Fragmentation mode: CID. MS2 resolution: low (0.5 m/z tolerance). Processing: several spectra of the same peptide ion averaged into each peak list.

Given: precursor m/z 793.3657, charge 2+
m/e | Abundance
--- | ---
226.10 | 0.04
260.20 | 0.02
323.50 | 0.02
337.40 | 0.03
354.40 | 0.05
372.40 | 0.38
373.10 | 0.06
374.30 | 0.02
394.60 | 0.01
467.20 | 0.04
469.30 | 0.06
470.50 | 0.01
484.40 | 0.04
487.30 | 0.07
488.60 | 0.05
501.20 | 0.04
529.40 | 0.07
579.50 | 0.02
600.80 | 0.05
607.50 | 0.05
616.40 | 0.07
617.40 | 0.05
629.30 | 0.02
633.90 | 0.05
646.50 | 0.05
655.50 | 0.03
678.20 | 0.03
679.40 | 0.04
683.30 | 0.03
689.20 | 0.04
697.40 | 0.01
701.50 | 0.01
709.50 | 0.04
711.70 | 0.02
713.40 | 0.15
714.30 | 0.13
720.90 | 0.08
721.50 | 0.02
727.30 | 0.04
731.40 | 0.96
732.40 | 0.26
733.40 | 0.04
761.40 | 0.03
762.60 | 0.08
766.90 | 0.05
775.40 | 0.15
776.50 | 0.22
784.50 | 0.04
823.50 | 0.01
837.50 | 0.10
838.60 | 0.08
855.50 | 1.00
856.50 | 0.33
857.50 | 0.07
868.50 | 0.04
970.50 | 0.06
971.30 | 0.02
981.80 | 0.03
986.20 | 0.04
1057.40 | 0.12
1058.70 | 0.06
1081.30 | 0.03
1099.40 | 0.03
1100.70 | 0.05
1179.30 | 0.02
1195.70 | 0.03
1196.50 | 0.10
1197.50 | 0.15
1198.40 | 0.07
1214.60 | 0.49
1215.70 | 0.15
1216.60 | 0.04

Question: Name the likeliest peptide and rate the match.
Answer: YNNHSDPGTLDPQK
Est. probability: 99%

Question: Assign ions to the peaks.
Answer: 372.40 -> y_3, 487.30 -> y_4, 701.50 -> y_6, 855.50 -> y_8, 970.50 -> y_9, 1057.40 -> y_10, 616.40 -> b_5, 731.40 -> b_6, 1214.60 -> b_11, 469.30 -> y_4-18, 837.50 -> y_8-18, 260.20 -> b_2-18, 713.40 -> b_6-18, 868.50 -> b_8-17, 1196.50 -> b_11-18, 1197.50 -> b_11-17, 732.40 -> b_6 M+1, 856.50 -> y_8 M+1, 1198.40 -> b_11-17 M+1, 1215.70 -> b_11 M+1